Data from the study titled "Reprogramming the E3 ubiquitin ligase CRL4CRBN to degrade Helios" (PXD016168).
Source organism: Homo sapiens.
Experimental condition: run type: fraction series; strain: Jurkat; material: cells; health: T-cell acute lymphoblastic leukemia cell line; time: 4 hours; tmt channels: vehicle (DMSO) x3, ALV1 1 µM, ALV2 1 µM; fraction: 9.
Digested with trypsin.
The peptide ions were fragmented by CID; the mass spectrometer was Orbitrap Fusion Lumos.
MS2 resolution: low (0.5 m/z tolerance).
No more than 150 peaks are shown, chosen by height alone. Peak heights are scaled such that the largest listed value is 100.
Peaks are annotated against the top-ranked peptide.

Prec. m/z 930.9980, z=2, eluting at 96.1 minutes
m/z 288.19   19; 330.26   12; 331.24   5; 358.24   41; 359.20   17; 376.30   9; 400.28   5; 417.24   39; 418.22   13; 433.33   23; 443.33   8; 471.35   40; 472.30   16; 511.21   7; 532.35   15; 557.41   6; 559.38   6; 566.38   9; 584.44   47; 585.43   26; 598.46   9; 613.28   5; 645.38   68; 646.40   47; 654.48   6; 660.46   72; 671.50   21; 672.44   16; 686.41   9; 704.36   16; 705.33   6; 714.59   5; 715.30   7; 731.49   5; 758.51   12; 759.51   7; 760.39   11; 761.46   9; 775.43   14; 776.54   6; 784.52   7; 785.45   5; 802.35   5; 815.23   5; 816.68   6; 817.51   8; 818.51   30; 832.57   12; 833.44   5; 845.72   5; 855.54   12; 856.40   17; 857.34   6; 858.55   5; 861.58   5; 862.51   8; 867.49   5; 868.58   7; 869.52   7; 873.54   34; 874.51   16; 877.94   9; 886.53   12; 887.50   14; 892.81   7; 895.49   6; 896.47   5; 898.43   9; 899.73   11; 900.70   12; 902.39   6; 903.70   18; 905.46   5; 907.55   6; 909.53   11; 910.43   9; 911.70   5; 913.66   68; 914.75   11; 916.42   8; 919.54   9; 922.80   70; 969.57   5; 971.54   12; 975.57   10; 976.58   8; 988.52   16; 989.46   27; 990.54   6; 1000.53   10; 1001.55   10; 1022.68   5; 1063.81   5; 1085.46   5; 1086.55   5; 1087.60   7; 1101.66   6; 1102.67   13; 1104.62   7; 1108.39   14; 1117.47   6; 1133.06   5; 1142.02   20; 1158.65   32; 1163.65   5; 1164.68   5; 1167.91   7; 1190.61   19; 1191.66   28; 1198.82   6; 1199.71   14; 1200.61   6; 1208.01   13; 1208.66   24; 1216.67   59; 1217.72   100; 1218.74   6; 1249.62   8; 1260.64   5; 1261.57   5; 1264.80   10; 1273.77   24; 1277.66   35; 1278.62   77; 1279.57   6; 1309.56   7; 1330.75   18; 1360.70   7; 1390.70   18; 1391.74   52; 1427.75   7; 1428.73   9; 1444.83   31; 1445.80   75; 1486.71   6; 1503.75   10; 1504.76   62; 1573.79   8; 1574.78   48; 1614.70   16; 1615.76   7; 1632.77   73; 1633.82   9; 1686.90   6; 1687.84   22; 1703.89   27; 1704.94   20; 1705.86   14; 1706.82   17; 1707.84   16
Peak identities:
- y2, 288.19
- y3, 417.24
- y4, 532.35
- y5, 645.38
- y6, 760.39
- y7, 861.58
- y8, 975.57
- y10, 1190.61
- y11, 1277.66
- y12, 1390.70
- y13, 1503.75
- b1, 358.24
- b2, 471.35
- b3, 584.44
- b4, 671.50
- b5, 758.51
- b6, 886.53
- b7, 1000.53
- b8, 1101.66
- b9, 1216.67
- b11, 1444.83
- b12, 1573.79
- b13, 1686.90
- y3-NH3, 400.28
- y9-H2O, 1085.46
- y11-NH3, 1260.64
- y13-NH3, 1486.71
- b3-H2O, 566.38
- b4-NH3, 654.48
- b6-H2O, 868.58
- b9-NH3, 1199.71
- b11-NH3, 1427.75
- a1, 330.26
- a2, 443.33
- y3 isotope, 418.22
- b2 isotope, 472.30
- b5 isotope, 759.51
- b9-NH3 isotope, 1200.61
- y11-NH3 isotope, 1261.57
Best candidate: [TMT6plex]-QLLSSQNTDLDELR
Conf.: confident
PTMs: a TMT 6/10/11-plex tag on the N-terminus; Elemental formula: C75[13C]4H134N21[15N]O29; Cleavages seen: 13 of 13; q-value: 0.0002; Residues the ladder does not order: none